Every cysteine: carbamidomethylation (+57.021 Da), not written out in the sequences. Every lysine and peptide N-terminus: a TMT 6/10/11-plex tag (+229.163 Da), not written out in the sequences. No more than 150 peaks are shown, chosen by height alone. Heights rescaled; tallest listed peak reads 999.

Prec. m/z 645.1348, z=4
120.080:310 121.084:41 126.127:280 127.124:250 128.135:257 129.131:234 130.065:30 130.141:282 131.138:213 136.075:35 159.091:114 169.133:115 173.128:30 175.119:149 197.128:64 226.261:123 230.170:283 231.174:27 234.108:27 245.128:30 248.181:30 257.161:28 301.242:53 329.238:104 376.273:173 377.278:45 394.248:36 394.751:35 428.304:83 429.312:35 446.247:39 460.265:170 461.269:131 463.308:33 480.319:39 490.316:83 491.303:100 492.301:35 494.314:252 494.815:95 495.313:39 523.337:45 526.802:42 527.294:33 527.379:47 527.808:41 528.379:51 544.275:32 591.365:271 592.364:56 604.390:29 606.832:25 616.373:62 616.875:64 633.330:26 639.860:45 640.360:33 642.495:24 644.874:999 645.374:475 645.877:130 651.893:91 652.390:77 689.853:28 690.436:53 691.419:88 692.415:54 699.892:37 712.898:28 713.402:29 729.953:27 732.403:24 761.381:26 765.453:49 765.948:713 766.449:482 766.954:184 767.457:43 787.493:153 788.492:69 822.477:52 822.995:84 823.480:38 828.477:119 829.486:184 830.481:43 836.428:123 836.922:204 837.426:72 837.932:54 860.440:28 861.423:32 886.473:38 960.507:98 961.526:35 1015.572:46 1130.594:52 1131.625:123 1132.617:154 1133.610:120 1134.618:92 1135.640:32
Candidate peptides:
1. EATVKPFAIDIFPVTNK | confident
Modifications: only the fixed ones
Chemical formula: C113[13C]12H200N23[15N]3O31
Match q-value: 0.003
Source protein: Inactive C-alpha-formylglycine-generating enzyme 2 (SUMF2, Q8NBJ7)
Protein positions: 56-72
Organism: Homo sapiens
Residues the ladder does not order: E1-K5, P6-F7, I9-D10
Peak assignments: 376.27 (y1), 490.32 (y2), 591.37 (y3), 690.44 (y4), 787.49 (y5), 394.25 (y5^2), 494.31 (b5^2), 616.37 (b7^2), 651.89 (b8^2), 765.95 (b10^2), 822.48 (b11^2), 544.28 (int. PFAID), 120.08 (immonium F), 230.17 (intact tag), 126.13 (reporter), 127.12 (reporter), 128.14 (reporter), 129.13 (reporter), 130.14 (reporter), 131.14 (reporter), 121.08 (immonium F 13C), 231.17 (intact tag 13C), 377.28 (y1 13C), 394.75 (y5^2 13C), 494.82 (b5^2 13C), 495.31 (b5^2 13C2), 592.36 (y3 13C), 616.88 (b7^2 13C), 652.39 (b8^2 13C), 766.45 (b10^2 13C), 766.95 (b10^2 13C2), 767.46 (b10^2 13C3), 788.49 (y5 13C)

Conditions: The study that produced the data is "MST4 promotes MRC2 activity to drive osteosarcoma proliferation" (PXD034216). Derived from Homo sapiens. Sample details: strain: SaOS-2; material: osteosarcoma cells; tmt mix: MST4 overexpression and empty vector control, three replicates each. For digestion, trypsin was used. For these measurements the instrument was Orbitrap Fusion and fragmentation was done by HCD.